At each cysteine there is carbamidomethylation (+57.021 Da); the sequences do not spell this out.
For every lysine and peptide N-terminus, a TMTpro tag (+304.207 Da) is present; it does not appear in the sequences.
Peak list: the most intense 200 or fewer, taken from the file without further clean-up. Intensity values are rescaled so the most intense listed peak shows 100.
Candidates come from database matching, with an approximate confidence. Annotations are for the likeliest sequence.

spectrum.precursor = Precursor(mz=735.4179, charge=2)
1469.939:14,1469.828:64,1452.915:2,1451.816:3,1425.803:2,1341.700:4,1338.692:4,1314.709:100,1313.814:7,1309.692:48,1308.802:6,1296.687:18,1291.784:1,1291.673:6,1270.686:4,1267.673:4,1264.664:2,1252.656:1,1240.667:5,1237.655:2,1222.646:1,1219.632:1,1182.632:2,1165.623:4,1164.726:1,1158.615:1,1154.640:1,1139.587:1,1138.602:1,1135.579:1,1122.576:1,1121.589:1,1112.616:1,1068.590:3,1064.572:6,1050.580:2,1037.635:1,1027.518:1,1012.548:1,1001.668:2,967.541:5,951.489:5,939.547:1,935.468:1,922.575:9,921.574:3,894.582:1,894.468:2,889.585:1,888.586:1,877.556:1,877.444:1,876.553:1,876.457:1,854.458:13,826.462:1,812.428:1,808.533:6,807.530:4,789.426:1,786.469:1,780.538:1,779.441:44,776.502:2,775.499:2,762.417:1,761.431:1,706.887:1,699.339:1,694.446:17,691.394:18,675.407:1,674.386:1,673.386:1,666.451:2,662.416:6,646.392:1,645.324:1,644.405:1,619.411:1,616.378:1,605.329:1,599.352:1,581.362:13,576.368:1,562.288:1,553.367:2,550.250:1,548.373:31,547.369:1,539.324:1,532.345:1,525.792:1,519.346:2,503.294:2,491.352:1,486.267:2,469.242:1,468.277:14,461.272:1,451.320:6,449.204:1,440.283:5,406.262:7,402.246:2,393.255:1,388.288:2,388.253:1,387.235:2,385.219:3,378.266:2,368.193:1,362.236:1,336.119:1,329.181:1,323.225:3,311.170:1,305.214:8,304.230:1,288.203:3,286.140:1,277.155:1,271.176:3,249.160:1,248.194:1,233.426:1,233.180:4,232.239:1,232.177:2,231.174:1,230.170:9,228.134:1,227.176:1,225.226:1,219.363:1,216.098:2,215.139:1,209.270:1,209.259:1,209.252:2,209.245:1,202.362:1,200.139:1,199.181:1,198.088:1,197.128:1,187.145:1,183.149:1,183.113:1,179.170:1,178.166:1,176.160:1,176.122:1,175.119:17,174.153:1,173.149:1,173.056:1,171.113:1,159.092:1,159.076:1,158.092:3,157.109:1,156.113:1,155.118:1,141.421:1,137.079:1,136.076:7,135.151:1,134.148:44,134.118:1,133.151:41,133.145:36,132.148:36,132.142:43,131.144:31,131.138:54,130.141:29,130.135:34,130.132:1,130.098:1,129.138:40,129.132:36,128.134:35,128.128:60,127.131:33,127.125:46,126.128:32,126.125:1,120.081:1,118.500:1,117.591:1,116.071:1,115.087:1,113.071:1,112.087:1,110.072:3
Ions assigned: prec = 1469.828, tag reporter = 128.128, tag reporter = 131.138, tag reporter = 127.125, tag reporter = 134.148, y6 = 779.441, tag reporter = 132.142, tag reporter = 133.151, tag reporter = 129.138, tag reporter = 132.148, tag reporter = 133.145, tag reporter = 129.132, tag reporter = 128.134, tag reporter = 130.135, tag reporter = 127.131, tag reporter = 126.128, tag reporter = 131.144, a3 = 548.373, tag reporter = 130.141, b4 = 691.394, y1 = 175.119, b5 = 854.458, cleaved tag = 305.214, b1 = 406.262, immonium Y = 136.076, y9 = 1064.572, y8 = 951.489, b6 = 967.541, y2 = 288.203, y2-NH3 = 271.176, y3-NH3 = 385.219, b7 = 1068.590, y1-NH3 = 158.092, y4 = 503.294, b8 = 1182.632, b2 = 519.346, y7 = 894.468, y3 = 402.246, y4-NH3 = 486.267, a1 = 378.266, b7-H2O = 1050.580, y5 = 616.378, immonium R-NH3 = 112.087, y7-NH3 = 877.444, int(ITN) = 329.181, b3 = 576.368, a5 = 826.462, y6-NH3 = 762.417, int(LGDY) = 449.204, y6-H2O = 761.431, int(LGD) = 286.140, a2 = 491.352, a6 = 939.547, y1 isotope = 176.122, y1-H2O = 157.109, int(GDY) = 336.119, tag reporter = 135.151, tag reporter = 130.132, int(ITN-H2O) = 311.170, tag reporter = 126.125, y5-NH3 = 599.352, y7-H2O = 876.457, a8 = 1154.640, b4-H2O = 673.386, immonium Y isotope = 137.079
Leading candidate: TLGDYITNLR, 99%
Modifications: only the fixed ones
Mass error: +0.1 ppm
Matched intensity: 69%
Bond coverage: 9 of 9
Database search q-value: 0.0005
Protein: Ferritin (LOC103067868, A0A9F2R4N3)
Residues whose order the peaks leave open: none

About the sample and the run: The specimen is from Python bivittatus. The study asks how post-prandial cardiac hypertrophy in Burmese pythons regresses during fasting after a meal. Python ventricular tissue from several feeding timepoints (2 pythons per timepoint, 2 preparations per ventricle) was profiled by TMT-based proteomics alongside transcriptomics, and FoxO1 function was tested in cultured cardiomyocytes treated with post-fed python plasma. The sample: material: heart ventricle tissue; mixed: pooled feeding timepoints (TMT multiplex). Protease used: trypsin. Acquired on Q Exactive HF-X. Fragment m/z values are singly charged equivalents where a charge could be assigned, and as recorded otherwise.